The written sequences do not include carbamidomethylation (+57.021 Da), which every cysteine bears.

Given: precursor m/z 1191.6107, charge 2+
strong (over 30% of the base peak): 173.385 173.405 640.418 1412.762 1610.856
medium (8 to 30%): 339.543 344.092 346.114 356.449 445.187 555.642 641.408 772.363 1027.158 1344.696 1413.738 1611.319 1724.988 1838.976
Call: GCQVVDLPTPMASTGIDPVLVGR (highly likely)
Modified residues: only the fixed ones
Elemental formula: C102H172N28O33S2
Precursor error: -0.6 ppm
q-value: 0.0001
Source protein: Aspartate-semialdehyde dehydrogenase (asd, A0A0D8FTG2)
Precursor neutral mass: 2381.207 Da
Matched peaks: [(346.114, "b3"), (445.187, "b4"), (640.418, "y6"), (772.363, "b7"), (1412.762, "y14"), (1610.856, "y16"), (1838.976, "y18")]

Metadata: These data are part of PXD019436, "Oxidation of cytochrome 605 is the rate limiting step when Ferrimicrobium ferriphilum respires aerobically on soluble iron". Material from Ferrimicrobium acidiphilum DSM 19497 was analysed. Conditions of this sample: run type: fraction series; strain: DSM 19497; material: cells; fraction: basic reverse phase fraction 11. For digestion, trypsin was used. Measured on Orbitrap Fusion (HCD).